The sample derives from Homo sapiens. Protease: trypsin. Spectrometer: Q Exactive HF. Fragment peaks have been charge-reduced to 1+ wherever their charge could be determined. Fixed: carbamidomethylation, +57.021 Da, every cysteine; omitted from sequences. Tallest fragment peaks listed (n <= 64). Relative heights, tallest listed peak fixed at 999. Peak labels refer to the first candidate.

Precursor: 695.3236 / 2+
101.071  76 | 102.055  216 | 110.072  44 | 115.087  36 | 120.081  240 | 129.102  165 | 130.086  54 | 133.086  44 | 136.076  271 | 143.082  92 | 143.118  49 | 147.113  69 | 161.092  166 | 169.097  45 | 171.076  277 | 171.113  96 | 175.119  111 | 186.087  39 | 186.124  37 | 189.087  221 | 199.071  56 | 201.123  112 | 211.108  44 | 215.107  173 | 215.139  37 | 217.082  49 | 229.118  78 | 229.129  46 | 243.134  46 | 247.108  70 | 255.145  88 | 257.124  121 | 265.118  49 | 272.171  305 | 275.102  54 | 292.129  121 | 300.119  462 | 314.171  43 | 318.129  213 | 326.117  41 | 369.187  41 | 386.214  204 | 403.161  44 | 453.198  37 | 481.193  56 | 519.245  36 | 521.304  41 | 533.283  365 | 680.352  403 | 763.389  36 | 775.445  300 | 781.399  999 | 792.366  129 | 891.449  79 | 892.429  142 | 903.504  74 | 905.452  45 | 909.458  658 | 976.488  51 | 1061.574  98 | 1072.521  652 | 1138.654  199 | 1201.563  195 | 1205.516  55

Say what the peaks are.
175.119 (y1 +R), 272.171 (y2 +P), 386.214 (y3 +N), 533.283 (y4 +F), 680.352 (y5 +F), 781.399 (y6 +T), 909.458 (y7 +Q), 1072.521 (y8 +Y), 1201.563 (y9 +E), 189.087 (b2 +TS), 318.129 (b3 +E), 481.193 (b4 +Y), 255.145 (y2-NH3), 369.187 (y3-NH3), 763.389 (y6-H2O), 891.449 (y7-H2O), 892.429 (y7-NH3), 171.076 (b2-H2O), 300.119 (b3-H2O), 161.092 (a2), 453.198 (a4), 199.071 (int. SE-H2O), 217.082 (int. SE), 292.129 (int. YQ), 101.071 (immonium Q), 102.055 (immonium E), 120.081 (immonium F), 136.076 (immonium Y)

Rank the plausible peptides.
TSEYQTFFNPR
Probability: 99%